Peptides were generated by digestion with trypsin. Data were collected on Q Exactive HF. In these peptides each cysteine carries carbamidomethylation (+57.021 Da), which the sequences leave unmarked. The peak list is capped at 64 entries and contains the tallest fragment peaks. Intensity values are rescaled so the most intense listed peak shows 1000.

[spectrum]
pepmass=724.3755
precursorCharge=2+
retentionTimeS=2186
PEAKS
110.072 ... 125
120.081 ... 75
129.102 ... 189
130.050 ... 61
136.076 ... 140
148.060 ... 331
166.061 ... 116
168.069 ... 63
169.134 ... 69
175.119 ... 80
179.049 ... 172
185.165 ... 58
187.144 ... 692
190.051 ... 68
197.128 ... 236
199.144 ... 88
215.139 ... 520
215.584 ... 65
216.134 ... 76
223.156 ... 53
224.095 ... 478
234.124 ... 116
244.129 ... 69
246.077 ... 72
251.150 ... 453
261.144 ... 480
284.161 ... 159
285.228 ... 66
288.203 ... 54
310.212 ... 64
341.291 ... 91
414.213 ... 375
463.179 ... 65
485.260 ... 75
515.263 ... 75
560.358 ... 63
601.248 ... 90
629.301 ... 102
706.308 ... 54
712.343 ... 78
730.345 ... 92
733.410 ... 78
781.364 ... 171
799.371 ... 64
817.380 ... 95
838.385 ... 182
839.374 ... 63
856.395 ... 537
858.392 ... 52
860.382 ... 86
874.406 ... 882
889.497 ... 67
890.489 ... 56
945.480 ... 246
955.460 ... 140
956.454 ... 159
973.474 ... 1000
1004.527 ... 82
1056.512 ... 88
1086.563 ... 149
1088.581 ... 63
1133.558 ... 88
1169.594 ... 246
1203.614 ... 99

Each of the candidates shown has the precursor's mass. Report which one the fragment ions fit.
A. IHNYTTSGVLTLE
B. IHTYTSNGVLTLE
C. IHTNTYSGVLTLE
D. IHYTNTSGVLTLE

Selected: D, IHYTNTSGVLTLE. Matched ions (b and y): 9 for A, 8 for B, 8 for C and 11 for D.

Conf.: 99%
Fragment matches: 110.072 = imm. H | 130.050 = y(1)-H2O | 136.076 = imm. Y | 148.060 = y(1) | 187.144 = LT-CO internal | 197.128 = LT-H2O internal | 215.139 = LT internal | 223.156 = a(2) | 244.129 = SGV internal | 251.150 = b(2) | 261.144 = y(2) | 414.213 = b(3) | 515.263 = b(4) | 629.301 = b(5) | 712.343 = b(6)-H2O | 730.345 = b(6) | 799.371 = b(7)-H2O | 817.380 = b(7) | 856.395 = b(8)-H2O | 874.406 = b(8) | 945.480 = a(9) | 955.460 = b(9)-H2O | 956.454 = b(9)-NH3 | 973.474 = b(9) | 1086.563 = b(10) | 1169.594 = b(11)-H2O